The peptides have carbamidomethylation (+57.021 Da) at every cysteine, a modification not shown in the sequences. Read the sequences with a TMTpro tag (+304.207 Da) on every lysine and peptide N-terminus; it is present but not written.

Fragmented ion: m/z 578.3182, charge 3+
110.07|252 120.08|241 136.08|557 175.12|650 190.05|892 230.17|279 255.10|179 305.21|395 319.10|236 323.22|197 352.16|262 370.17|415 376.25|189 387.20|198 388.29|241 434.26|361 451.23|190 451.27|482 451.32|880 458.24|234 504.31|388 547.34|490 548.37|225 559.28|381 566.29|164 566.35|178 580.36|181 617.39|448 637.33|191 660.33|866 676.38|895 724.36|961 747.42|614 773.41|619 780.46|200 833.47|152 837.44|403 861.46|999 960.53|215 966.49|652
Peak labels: y1 +R 175.12; y3 +PD 387.20; y4 +A 458.24; y5 +T 559.28; y6 +T 660.33; y7 +L 773.41; b1 +E 434.26; b2 +L 547.34; b3 +E 676.38; b4 +A 747.42; b5 +N 861.46; b6 +V 960.53; y3-NH3 370.17; a5 833.47; intact tag 305.21
Peptide matches:
1. ELEANVLTTAPDR: 0.99
Modifications: only the fixed ones | Molecular formula: C68[13C]7H126N18[15N]2O26 | Precursor error: +0.0 ppm | Share of listed intensity explained: 45% | Backbone bonds with an ion: 11 of 12 | Source protein: Structural maintenance of chromosomes protein 4 (Smc4, Q8CG47) | Residues: 839-851 | Protein's organism: Mus musculus | Measured neutral mass: 1731.933 Da | Order not fixed by the main ion series: P11-D12

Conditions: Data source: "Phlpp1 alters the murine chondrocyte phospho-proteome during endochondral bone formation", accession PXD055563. The sample was prepared from Mus musculus. Conditions of this sample: material: chondrocytes; extract: total protein (unenriched); fraction: 05. Enzymatic digestion was performed using trypsin. Instrument of acquisition: Orbitrap Fusion Lumos.